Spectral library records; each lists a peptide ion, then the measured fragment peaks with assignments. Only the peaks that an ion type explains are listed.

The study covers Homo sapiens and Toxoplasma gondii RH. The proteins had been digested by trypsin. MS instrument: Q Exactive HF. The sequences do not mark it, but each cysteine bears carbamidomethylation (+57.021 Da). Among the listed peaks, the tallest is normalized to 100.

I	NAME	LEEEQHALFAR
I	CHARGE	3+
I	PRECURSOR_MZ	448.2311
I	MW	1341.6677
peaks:
110.072, 9 <imm(H)>
120.081, 11 <imm(F)>
175.119, 14 <y1>
215.139, 10 <a2>
243.134, 4 <b2>
246.157, 4 <y2>
322.187, 4 <int HAL>
357.706, 14 <y6++>
376.197, 4 <y3-NH3>
393.226, 19 <y3>
413.227, 11 <y7-NH3++>
477.253, 11 <y8-H2O++>
506.310, 41 <y4>
541.773, 18 <y9-H2O++>
550.784, 5 <y9++>
577.347, 100 <y5>
606.296, 18 <y10-H2O++>
615.302, 8 <y10++>
714.406, 89 <y6>
825.438, 12 <y7-NH3>
842.461, 35 <y7>
971.506, 18 <y8>
//
Estimated probability: 0.99

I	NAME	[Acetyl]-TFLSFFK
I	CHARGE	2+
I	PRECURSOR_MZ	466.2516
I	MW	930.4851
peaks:
116.071, 6 <a1>
120.081, 30 <imm(F)>
129.103, 7 <y1-H2O>
147.113, 9 <y1>
207.114, 4 <int SF-CO>
233.166, 7 <int FL-CO>
235.109, 6 <int SF>
261.161, 4 <int FL>
263.139, 40 <a2>
273.125, 7 <b2-H2O>
276.172, 5 <y2-H2O>
291.135, 8 <b2>
294.182, 41 <y2>
330.180, 27 <int FLS-H2O>
348.192, 10 <int FLS>
441.246, 11 <y3>
528.283, 88 <y4>
641.365, 100 <y5>
788.441, 56 <y6>
//
Estimated probability: 0.99

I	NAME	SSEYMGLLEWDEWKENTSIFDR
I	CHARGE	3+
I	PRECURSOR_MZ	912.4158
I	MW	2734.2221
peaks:
120.081, 6 <imm(F)>
136.076, 8 <imm(Y)>
175.119, 8 <y1>
284.197, 4 <int GLL>
286.104, 14 <b3-H2O>
290.149, 3 <y2>
302.156, 4 <int MGL>
304.115, 7 <b3>
437.217, 9 <y3>
550.298, 7 <y4>
555.292, 6 <y9++>
738.370, 13 <y6>
852.419, 36 <y7>
863.391, 17 <y13++>
919.419, 21 <y14-NH3++>
927.912, 22 <y14++>
981.463, 82 <y8>
984.461, 13 <y15++>
1069.514, 100 <y17++>
1109.550, 83 <y9>
1295.641, 73 <y10>
1539.706, 79 <y12>
//
Estimated probability: 0.99

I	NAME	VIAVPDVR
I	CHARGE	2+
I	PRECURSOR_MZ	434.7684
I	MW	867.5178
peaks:
158.093, 3 <y1-NH3>
175.120, 14 <y1>
185.165, 16 <a2>
213.160, 9 <b2>
274.188, 40 <y2>
284.198, 6 <b3>
469.243, 11 <y4-NH3>
486.269, 22 <y4>
585.340, 13 <y5>
656.374, 100 <y6>
769.466, 13 <y7>
//
Estimated probability: 0.99